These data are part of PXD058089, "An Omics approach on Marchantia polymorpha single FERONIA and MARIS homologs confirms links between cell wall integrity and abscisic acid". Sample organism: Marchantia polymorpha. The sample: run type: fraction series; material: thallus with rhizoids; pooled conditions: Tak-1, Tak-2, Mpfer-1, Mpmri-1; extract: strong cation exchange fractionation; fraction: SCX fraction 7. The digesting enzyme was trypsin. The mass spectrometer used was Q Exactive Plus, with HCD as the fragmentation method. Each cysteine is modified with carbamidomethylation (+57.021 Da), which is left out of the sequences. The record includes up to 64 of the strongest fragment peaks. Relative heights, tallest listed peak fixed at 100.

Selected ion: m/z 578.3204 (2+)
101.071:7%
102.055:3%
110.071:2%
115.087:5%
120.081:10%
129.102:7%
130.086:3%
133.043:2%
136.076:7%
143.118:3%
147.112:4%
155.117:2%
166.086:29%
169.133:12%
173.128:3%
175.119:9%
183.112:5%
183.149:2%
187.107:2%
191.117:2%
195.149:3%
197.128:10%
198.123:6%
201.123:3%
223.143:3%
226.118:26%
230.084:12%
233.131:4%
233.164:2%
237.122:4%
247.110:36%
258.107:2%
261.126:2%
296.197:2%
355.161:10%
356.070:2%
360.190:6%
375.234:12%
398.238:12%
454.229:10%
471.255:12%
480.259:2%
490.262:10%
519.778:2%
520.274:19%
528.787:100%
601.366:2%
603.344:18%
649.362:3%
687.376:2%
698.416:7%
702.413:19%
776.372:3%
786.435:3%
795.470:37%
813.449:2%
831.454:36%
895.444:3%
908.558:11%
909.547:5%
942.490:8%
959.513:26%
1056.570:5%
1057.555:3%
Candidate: VPQEVIDSIR [99%]
Elemental formula: C50H86N14O17
Theoretical neutral mass: 1154.6295 Da
Intensity explained: 60%
Protein match: Isopropylmalate dehydrogenase-like domain-containing protein (AXG93_1913s1520, A0A176WIK8)
Order not shown by the fragments: S8-I9
Peak identities: 101.071: immonium Q; 102.055: immonium E; 169.133: a2; 173.128: int SI-CO; 175.119: y1; 183.112: int SI-H2O; 197.128: b2; 198.123: int PQ-CO; 201.123: int SI; 226.118: int PQ; 258.107: int QE; 355.161: int PQE; 375.234: y3; 454.229: b4; 471.255: y8-H2O 2+; 480.259: y8 2+; 490.262: y4; 519.778: y9-H2O 2+; 520.274: y9-NH3 2+; 528.787: y9 2+; 603.344: y5; 702.413: y6; 813.449: y7-H2O; 831.454: y7; 942.490: y8-NH3; 959.513: y8; 1056.570: y9